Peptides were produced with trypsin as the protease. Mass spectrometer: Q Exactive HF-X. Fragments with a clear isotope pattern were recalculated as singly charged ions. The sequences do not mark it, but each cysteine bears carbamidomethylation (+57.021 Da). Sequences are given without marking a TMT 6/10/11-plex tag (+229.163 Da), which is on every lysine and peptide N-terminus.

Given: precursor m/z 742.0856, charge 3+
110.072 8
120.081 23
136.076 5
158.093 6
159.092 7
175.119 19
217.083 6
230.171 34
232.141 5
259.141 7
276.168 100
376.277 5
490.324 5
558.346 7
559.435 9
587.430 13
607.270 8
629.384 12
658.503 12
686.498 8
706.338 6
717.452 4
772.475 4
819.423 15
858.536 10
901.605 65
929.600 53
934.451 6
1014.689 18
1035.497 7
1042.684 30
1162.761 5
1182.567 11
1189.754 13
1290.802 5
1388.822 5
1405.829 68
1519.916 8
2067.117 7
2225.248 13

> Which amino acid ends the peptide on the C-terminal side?
Arginine (R)

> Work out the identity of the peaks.
y1 +R (175.12), y2 +T (276.17), y5 +SED (607.27), y6 +V (706.34), y7 +L (819.42), y8 +D (934.45), y9 +T (1035.50), y10 +F (1182.57), b1 +K (587.43), b2 +V (686.50), b4 +GW (929.60), b5 +I (1042.68), b6 +F (1189.75), b7 +T (1290.80), b8 +D (1405.83), y1-NH3 (158.09), y2-NH3 (259.14), a1 (559.44), a2 (658.50), a4 (901.61), a5 (1014.69), int TD (217.08), immonium F (120.08), immonium W (159.09), whole tag (230.17)

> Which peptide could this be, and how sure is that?
KVGWIFTDLVSEDTR (confidence 99%)